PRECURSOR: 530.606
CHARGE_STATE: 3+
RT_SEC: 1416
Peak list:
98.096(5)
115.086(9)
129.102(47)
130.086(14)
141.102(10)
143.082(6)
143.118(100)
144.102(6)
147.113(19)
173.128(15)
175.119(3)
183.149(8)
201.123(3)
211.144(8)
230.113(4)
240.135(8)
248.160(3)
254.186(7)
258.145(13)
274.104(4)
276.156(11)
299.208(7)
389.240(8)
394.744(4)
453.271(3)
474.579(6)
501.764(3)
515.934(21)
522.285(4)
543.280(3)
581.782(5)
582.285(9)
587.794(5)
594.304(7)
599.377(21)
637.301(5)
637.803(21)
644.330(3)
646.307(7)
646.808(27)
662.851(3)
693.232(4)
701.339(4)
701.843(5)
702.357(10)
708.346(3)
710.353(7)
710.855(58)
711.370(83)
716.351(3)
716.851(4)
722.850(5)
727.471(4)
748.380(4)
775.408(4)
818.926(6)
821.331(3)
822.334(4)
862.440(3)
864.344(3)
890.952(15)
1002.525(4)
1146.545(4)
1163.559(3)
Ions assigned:
mz,ion
129.102,y1-H2O
130.086,y1-NH3
141.102,b2-H2O++
143.118,a1
147.113,y1
258.145,y2-H2O
276.156,y2
299.208,b2
389.240,y3
453.271,internal PLLE
501.764,y8++
581.782,y9++
599.377,y5
637.301,y10-H2O++
646.307,y10++
701.843,y11-NH3++
710.353,y11++
727.471,y6
1002.525,y8
First choice: [+57.0215]-LKEC[+57.0215]C[+57.0215]DKPLLEK
Confidence: 0.85
Modified residues: carbamidomethylation on the N-terminus, carbamidomethylation on C4 and carbamidomethylation on C5; Elemental formula: C67H116N18O22S2; Share of listed intensity explained: 41%; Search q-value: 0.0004; Source protein: Albumin (ALB, P02769); Order not fixed by the main ion series: C5-D6, P8-L9

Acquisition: The sample was obtained from Mus musculus. Experimental condition: material: keratinocytes; genotype: Cre-inducible TurboID-MAP3K1 transgenic. Protein cleavage by trypsin. Fragmentation was carried out by HCD, with Orbitrap Eclipse as the instrument.